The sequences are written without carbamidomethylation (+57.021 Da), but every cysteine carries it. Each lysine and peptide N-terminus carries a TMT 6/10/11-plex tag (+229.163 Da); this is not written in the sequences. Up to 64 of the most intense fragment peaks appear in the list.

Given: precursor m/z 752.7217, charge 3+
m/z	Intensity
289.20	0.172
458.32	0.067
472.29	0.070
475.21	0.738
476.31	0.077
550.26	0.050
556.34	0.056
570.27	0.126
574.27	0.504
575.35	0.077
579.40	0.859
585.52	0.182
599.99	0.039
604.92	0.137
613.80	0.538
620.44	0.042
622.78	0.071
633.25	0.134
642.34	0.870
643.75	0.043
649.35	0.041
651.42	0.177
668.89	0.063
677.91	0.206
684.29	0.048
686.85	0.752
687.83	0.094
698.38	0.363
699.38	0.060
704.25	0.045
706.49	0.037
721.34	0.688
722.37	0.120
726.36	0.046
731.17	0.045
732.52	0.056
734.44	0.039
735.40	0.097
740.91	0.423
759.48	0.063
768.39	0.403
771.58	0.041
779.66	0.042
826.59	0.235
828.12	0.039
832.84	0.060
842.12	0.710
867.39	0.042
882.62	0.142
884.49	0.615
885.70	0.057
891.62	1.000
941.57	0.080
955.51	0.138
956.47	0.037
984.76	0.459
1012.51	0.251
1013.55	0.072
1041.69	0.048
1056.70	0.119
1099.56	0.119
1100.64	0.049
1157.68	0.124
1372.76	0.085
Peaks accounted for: {"y2": 289.20, "y3": 475.21, "y4": 574.27, "y5": 721.34, "y6": 884.49, "y7": 955.51, "y8": 1012.51, "y9": 1099.56, "y9++": 550.26, "b2": 472.29, "b3": 585.52, "b4": 698.38, "b5": 826.59, "b6": 941.57, "b7": 1056.70, "b8": 1157.68, "b8++": 579.40, "b9++": 622.78, "b10++": 651.42, "b11": 1372.76, "b11++": 686.85, "b12++": 768.39, "b13++": 842.12, "b14++": 891.62, "b15++": 984.76, "b16++": 1041.69, "y3-NH3": 458.32, "y4-H2O": 556.34, "y6-NH3": 867.39, "y11-H2O++": 649.35, "b8-H2O++": 570.27, "b9-H2O++": 613.80, "b10-H2O++": 642.34, "b11-H2O++": 677.91, "b12-H2O++": 759.48, "b14-H2O++": 882.62, "y3 iso1": 476.31, "y4 iso1": 575.35, "b4 iso1": 699.38, "y5 iso1": 722.37, "y7 iso1": 956.47, "y8 iso1": 1013.55, "y9 iso1": 1100.64}
Best hit: IELIQDDTSGAYFVWNR
Estimated confidence: confident
Close rivals: nothing close
Modifications: only the fixed ones; Elemental formula: C100[13C]4H155N24[15N]O31; Calculated monoisotopic mass: 2255.1425 Da; Precursor mass error: +0.3 ppm; Share of listed intensity explained: 88%; Bond coverage: 15 of 16; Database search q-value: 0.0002; From protein: Poly [ADP-ribose] polymerase (PAPYR_5894, A0ABQ8UHS5); Residues: 35-51; Measured neutral mass: 2255.143 Da; Stretches of unproven order: I1-E2

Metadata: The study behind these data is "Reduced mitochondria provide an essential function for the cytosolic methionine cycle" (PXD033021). The sample under study is from Paratrimastix pyriformis. Experimental condition: material: cells; tmt channels: differential centrifugation subcellular fractions (LOPIT). Digestion enzyme: trypsin. Fragment spectra were generated by CID and measured on Orbitrap Fusion. Fragments were measured at unit resolution, so match them within 0.5 m/z.